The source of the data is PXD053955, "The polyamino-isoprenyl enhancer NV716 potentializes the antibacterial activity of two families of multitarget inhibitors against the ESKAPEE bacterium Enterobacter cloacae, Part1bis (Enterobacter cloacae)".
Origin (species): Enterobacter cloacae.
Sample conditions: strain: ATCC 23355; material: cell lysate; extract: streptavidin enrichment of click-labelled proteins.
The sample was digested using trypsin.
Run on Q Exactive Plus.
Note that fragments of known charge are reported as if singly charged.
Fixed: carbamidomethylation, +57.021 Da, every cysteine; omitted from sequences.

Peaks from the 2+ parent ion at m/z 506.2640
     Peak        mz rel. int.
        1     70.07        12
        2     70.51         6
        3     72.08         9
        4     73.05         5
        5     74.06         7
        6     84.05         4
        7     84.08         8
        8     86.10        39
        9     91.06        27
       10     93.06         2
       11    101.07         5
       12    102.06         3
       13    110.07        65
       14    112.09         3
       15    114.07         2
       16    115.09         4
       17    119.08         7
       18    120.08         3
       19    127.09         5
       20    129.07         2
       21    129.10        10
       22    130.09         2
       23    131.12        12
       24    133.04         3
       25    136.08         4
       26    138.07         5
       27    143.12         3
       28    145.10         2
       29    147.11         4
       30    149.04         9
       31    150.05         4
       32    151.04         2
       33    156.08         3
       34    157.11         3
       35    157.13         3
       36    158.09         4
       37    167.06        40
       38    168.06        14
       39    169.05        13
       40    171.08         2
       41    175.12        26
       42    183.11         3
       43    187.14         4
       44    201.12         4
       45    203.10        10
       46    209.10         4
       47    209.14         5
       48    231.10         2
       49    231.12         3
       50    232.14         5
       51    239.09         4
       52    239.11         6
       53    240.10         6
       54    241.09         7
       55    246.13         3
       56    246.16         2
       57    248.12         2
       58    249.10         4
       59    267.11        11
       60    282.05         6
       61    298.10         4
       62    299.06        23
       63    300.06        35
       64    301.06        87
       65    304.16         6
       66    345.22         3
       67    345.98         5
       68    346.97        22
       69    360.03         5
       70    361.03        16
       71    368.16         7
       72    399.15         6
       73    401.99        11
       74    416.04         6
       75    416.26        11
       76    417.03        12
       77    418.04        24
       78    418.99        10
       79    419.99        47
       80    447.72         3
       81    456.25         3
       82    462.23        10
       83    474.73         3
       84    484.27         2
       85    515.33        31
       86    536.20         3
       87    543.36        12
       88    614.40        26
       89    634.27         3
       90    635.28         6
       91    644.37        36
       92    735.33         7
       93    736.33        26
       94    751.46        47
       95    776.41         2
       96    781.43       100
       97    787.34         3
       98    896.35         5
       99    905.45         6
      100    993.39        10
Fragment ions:
| m/z | ion |
|---|---|
| 72.08 | imm. V |
| 74.06 | a1 |
| 84.05 | imm. E-H2O |
| 86.10 | imm. L/I |
| 102.06 | imm. E |
| 110.07 | imm. H |
| 112.09 | imm. R-NH3 |
| 157.11 | y1-H2O |
| 158.09 | y1-NH3 |
| 175.12 | y1 |
| 203.10 | a2 |
| 231.10 | b2 |
| 232.14 | y2 |
| 240.10 | b4-H2O++ |
| 249.10 | b4++ |
| 345.22 | y3 |
| 368.16 | b3 |
| 416.26 | y4 |
| 515.33 | y5 |
| 644.37 | y6 |
| 781.43 | y7 |
Sequences that fit:
1. TEHEVALGR: 0.99
Calculated mass: 1010.5145 Da
Precursor mass error: -1.0 ppm
Cleavages seen: 7 of 8
Neutral mass: 1010.513 Da
Residues whose order the peaks leave open: T1-E2